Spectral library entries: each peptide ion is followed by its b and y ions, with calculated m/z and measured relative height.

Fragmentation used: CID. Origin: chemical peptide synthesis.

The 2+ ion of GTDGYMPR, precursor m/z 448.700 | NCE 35
mass: 159.08, h: 17, assignment: b2
mass: 175.12, h: 11, assignment: y1
mass: 272.17, h: 59, assignment: y2
mass: 274.10, h: 9, assignment: b3
mass: 283.64, h: 1, assignment: y4++
mass: 312.15, h: 2, assignment: y5++
mass: 331.12, h: 14, assignment: b4
mass: 369.67, h: 36, assignment: y6++
mass: 403.21, h: 94, assignment: y3
mass: 420.19, h: 12, assignment: y7++
mass: 494.19, h: 38, assignment: b5
mass: 566.28, h: 36, assignment: y4
mass: 623.30, h: 55, assignment: y5
mass: 625.23, h: 23, assignment: b6
mass: 722.28, h: 8, assignment: b7
mass: 738.32, h: 100, assignment: y6
mass: 839.37, h: 1, assignment: y7

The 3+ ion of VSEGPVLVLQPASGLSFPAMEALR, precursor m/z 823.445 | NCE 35
mass: 288.20, h: 2, assignment: y2
mass: 310.17, h: 1, assignment: y5++
mass: 316.15, h: 1, assignment: b3
mass: 345.68, h: 1, assignment: y6++
mass: 359.24, h: 2, assignment: y3
mass: 373.17, h: 1, assignment: b4
mass: 394.21, h: 7, assignment: y7++
mass: 467.74, h: 5, assignment: y8++
mass: 470.22, h: 1, assignment: b5
mass: 488.28, h: 4, assignment: y4
mass: 511.26, h: 2, assignment: y9++
mass: 567.80, h: 2, assignment: y10++
mass: 569.29, h: 5, assignment: b6
mass: 596.31, h: 5, assignment: y11++
mass: 619.32, h: 4, assignment: y5
mass: 675.35, h: 5, assignment: y13++
mass: 682.38, h: 21, assignment: b7
mass: 690.36, h: 6, assignment: y6
mass: 723.87, h: 84, assignment: y14++
mass: 781.45, h: 26, assignment: b8
mass: 787.41, h: 100, assignment: y7
mass: 787.90, h: 100, assignment: y15++
mass: 844.45, h: 28, assignment: y16++
mass: 893.98, h: 16, assignment: y17++
mass: 894.53, h: 50, assignment: b9
mass: 934.48, h: 33, assignment: y8
mass: 950.52, h: 5, assignment: y18++
mass: 1021.51, h: 28, assignment: y9
mass: 1022.59, h: 54, assignment: b10
mass: 1048.58, h: 5, assignment: y20++
mass: 1077.09, h: 1, assignment: y21++
mass: 1119.64, h: 1, assignment: b11
mass: 1134.60, h: 5, assignment: y10
mass: 1141.61, h: 3, assignment: y22++
mass: 1190.68, h: 4, assignment: b12
mass: 1191.62, h: 6, assignment: y11
mass: 1277.71, h: 2, assignment: b13
mass: 1278.65, h: 5, assignment: y12
mass: 1334.73, h: 9, assignment: b14
mass: 1349.69, h: 1, assignment: y13
mass: 1446.74, h: 2, assignment: y14
mass: 1447.82, h: 2, assignment: b15
mass: 1534.85, h: 1, assignment: b16
mass: 1574.80, h: 1, assignment: y15
mass: 1681.92, h: 2, assignment: b17
mass: 1687.88, h: 1, assignment: y16

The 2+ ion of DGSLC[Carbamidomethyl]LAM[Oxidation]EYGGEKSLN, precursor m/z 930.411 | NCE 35
mass: 260.09, h: 1, assignment: b3
mass: 333.18, h: 3, assignment: y3
mass: 373.17, h: 5, assignment: b4
mass: 434.21, h: 1, assignment: y8++
mass: 461.27, h: 21, assignment: y4
mass: 533.20, h: 9, assignment: b5
mass: 572.25, h: 9, assignment: y10++
mass: 590.31, h: 6, assignment: y5
mass: 646.29, h: 12, assignment: b6
mass: 647.34, h: 18, assignment: y6
mass: 664.31, h: 6, assignment: y12++
mass: 704.36, h: 46, assignment: y7
mass: 717.32, h: 18, assignment: b7
mass: 744.33, h: 16, assignment: y13++
mass: 764.33, h: 24, assignment: b14++
mass: 807.84, h: 21, assignment: b15++
mass: 844.39, h: 15, assignment: y15++
mass: 864.38, h: 100, assignment: b16++
mass: 867.42, h: 38, assignment: y8

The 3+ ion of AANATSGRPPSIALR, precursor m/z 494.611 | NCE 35
mass: 143.08, h: 1, assignment: b2
mass: 175.12, h: 2, assignment: y1
mass: 180.12, h: 1, assignment: y3++
mass: 257.12, h: 12, assignment: b3
mass: 280.18, h: 1, assignment: y5++
mass: 288.20, h: 1, assignment: y2
mass: 328.16, h: 24, assignment: b4
mass: 359.24, h: 1, assignment: y3
mass: 365.19, h: 5, assignment: b8++
mass: 377.23, h: 7, assignment: y7++
mass: 413.71, h: 5, assignment: b9++
mass: 429.21, h: 14, assignment: b5
mass: 455.29, h: 5, assignment: y8++
mass: 462.24, h: 4, assignment: b10++
mass: 472.32, h: 7, assignment: y4
mass: 483.80, h: 91, assignment: y9++
mass: 505.75, h: 1, assignment: b11++
mass: 516.24, h: 11, assignment: b6
mass: 527.31, h: 75, assignment: y10++
mass: 559.36, h: 1, assignment: y5
mass: 562.30, h: 1, assignment: b12++
mass: 573.26, h: 2, assignment: b7
mass: 577.84, h: 100, assignment: y11++
mass: 597.81, h: 2, assignment: b13++
mass: 613.35, h: 38, assignment: y12++
mass: 654.36, h: 13, assignment: b14++
mass: 656.41, h: 2, assignment: y6
mass: 670.38, h: 51, assignment: y13++
mass: 705.89, h: 3, assignment: y14++
mass: 729.36, h: 3, assignment: b8
mass: 753.46, h: 6, assignment: y7
mass: 826.42, h: 1, assignment: b9
mass: 966.58, h: 1, assignment: y9
mass: 1154.66, h: 1, assignment: y11

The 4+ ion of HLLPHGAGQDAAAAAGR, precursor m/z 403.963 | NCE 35
mass: 126.08, h: 1, assignment: b2++
mass: 152.09, h: 1, assignment: y3++
mass: 175.12, h: 4, assignment: y1
mass: 187.61, h: 10, assignment: y4++
mass: 200.12, h: 1, assignment: b5+++
mass: 219.13, h: 2, assignment: b6+++
mass: 223.13, h: 23, assignment: y5++
mass: 231.15, h: 1, assignment: b4++
mass: 232.14, h: 15, assignment: y2
mass: 251.15, h: 1, assignment: b2
mass: 258.65, h: 14, assignment: y6++
mass: 294.17, h: 2, assignment: y7++
mass: 299.68, h: 1, assignment: b5++
mass: 303.18, h: 40, assignment: y3
mass: 304.50, h: 12, assignment: b9+++
mass: 328.19, h: 1, assignment: b6++
mass: 342.84, h: 9, assignment: b10+++
mass: 364.23, h: 1, assignment: b3
mass: 366.52, h: 54, assignment: b11+++
mass: 374.21, h: 44, assignment: y4
mass: 390.20, h: 69, assignment: b12+++
mass: 392.22, h: 17, assignment: b8++
mass: 413.88, h: 41, assignment: b13+++
mass: 415.71, h: 2, assignment: y9++
mass: 417.21, h: 2, assignment: y14+++
mass: 437.56, h: 63, assignment: b14+++
mass: 444.22, h: 1, assignment: y10++
mass: 445.25, h: 39, assignment: y5
mass: 454.90, h: 1, assignment: y15+++
mass: 456.25, h: 6, assignment: b9++
mass: 461.24, h: 34, assignment: b15+++
mass: 461.29, h: 34, assignment: b4
mass: 480.24, h: 7, assignment: b16+++
mass: 492.60, h: 4, assignment: y16+++
mass: 508.25, h: 1, assignment: y12++
mass: 513.76, h: 45, assignment: b10++
mass: 516.29, h: 21, assignment: y6
mass: 549.28, h: 98, assignment: b11++
mass: 576.78, h: 3, assignment: y13++
mass: 584.80, h: 100, assignment: b12++
mass: 587.33, h: 1, assignment: y7
mass: 598.35, h: 1, assignment: b5
mass: 620.32, h: 36, assignment: b13++
mass: 625.31, h: 1, assignment: y14++
mass: 655.83, h: 5, assignment: b14++
mass: 691.35, h: 1, assignment: b15++
mass: 702.35, h: 1, assignment: y8
mass: 738.39, h: 1, assignment: y16++
mass: 783.43, h: 1, assignment: b8
mass: 830.41, h: 1, assignment: y9
mass: 887.43, h: 1, assignment: y10

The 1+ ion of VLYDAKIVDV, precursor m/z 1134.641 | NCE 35
mass: 332.18, h: 1, assignment: y3
mass: 376.22, h: 1, assignment: b3
mass: 445.27, h: 2, assignment: y4
mass: 491.25, h: 5, assignment: b4
mass: 562.29, h: 17, assignment: b5
mass: 573.36, h: 8, assignment: y5
mass: 644.40, h: 8, assignment: y6
mass: 690.38, h: 37, assignment: b6
mass: 759.42, h: 3, assignment: y7
mass: 803.47, h: 100, assignment: b7
mass: 902.53, h: 92, assignment: b8
mass: 922.49, h: 7, assignment: y8
mass: 1017.56, h: 68, assignment: b9
mass: 1035.57, h: 4, assignment: y9